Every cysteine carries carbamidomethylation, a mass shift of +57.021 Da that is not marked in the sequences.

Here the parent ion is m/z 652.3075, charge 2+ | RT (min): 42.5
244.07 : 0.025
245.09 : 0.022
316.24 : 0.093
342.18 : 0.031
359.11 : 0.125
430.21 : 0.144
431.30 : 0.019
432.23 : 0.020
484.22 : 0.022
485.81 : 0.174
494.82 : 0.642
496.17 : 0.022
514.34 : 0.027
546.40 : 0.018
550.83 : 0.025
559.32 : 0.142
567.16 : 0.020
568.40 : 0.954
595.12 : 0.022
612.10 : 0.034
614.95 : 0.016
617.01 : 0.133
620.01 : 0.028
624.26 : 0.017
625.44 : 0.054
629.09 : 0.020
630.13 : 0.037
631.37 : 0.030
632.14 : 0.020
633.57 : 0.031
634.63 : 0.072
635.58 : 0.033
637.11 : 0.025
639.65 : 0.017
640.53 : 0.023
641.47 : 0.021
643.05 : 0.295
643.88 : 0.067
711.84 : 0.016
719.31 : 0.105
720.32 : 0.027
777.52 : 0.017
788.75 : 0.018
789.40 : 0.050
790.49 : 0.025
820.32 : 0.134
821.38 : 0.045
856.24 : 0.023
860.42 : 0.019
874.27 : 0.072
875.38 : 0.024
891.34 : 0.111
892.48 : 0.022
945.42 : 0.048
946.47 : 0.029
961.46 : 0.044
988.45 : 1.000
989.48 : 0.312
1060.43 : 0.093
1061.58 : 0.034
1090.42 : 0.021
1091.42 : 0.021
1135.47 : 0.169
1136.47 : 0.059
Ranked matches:
* APFPATCEAPSR | 99%
Mods: only the fixed ones
Chemical formula: C56H86N16O18S
Calculated mass: 1302.6027 Da
Mass error: -1.7 ppm
Explained intensity: 81%
Backbone bonds with an ion: 9 of 11
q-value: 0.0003
Identified fragments:
| m/z | ion |
|---|---|
| 988.45 | y9 |
| 568.40 | y10 2+ |
| 494.82 | y9 2+ |
| 989.48 | y9 iso1 |
| 643.05 | p-H2O 2+ |
| 485.81 | y9-H2O 2+ |
| 1135.47 | y10 |
| 430.21 | y4 |
| 559.32 | y5 |
| 820.32 | y7 |
| 617.01 | y11 2+ |
| 359.11 | y3 |
| 891.34 | y8 |
| 719.31 | y6 |
| 316.24 | b3 |
| 1136.47 | y10 iso1 |
| 945.42 | b9 |
| 821.38 | y7 iso1 |
| 342.18 | y3-NH3 |
| 946.47 | b9 iso1 |
| 720.32 | y6 iso1 |
| 244.07 | y2-H2O |
| 856.24 | b8-H2O |
| 892.48 | y8 iso1 |
| 484.22 | b5 |
| 431.30 | y4 iso1 |

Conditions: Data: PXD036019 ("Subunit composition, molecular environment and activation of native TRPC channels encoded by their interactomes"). Species listed for the study: Mus musculus and Rattus norvegicus. The sample: material: brain plasma membrane-enriched fraction; extract: solubilised in ComplexioLyte CL-91. The digesting enzyme was trypsin. Fragment masses are of low resolution, good to about 0.5 m/z.